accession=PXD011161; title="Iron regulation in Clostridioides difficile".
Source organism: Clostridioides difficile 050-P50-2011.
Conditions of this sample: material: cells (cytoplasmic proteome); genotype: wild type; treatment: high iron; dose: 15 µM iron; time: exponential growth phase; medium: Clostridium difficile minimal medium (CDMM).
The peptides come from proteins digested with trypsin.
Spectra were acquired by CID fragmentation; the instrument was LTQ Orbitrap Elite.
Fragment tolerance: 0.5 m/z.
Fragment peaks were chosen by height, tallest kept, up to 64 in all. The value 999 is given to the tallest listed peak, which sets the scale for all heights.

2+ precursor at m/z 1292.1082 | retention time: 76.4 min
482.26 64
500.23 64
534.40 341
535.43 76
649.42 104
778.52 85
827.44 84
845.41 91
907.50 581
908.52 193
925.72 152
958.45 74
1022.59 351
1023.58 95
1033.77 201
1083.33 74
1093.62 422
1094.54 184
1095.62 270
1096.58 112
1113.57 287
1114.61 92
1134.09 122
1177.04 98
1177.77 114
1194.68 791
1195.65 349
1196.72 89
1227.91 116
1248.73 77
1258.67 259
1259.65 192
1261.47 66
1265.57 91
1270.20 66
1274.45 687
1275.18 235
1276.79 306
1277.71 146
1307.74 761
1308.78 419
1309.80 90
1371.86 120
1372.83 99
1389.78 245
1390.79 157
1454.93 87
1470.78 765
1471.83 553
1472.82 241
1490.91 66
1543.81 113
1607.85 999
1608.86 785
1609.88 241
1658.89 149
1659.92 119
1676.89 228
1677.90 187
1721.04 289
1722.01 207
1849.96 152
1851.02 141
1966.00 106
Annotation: b5-H2O = 500.23, y4 = 534.40, y4 isotope = 535.43, y5 = 649.42, y6 = 778.52, b8-H2O = 845.41, y7 = 907.50, y7 isotope = 908.52, y15++ = 925.72, b9-H2O = 958.45, y8 = 1022.59, y8 isotope = 1023.58, y17++ = 1033.77, y18++ = 1083.33, y9 = 1093.62, y9 isotope = 1094.54, b10-H2O = 1095.62, b10-H2O isotope = 1096.58, b10 = 1113.57, b10 isotope = 1114.61, y10 = 1194.68, y10 isotope = 1195.65, y21++ = 1227.91, a11 = 1248.73, b11-H2O = 1258.67, b11-H2O isotope = 1259.65, b11 = 1276.79, b11 isotope = 1277.71, y11 = 1307.74, y11 isotope = 1308.78, b12 = 1389.78, b12 isotope = 1390.79, y12 = 1470.78, y12 isotope = 1471.83, b13 = 1490.91, b14-H2O = 1543.81, y13 = 1607.85, y13 isotope = 1608.86, b15-H2O = 1658.89, b15-H2O isotope = 1659.92, b15 = 1676.89, b15 isotope = 1677.90, y14 = 1721.04, y14 isotope = 1722.01, y15 = 1849.96, y15 isotope = 1851.02
Sequence: ETSTVTDEIHYLTADEEDLFVR [very high, 99%]
Modified residues: none; Calculated mass: 2582.2024 Da; Bonds covered: 15 of 21; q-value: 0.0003; Protein's organism: Clostridioides difficile; Precursor neutral mass: 2582.202 Da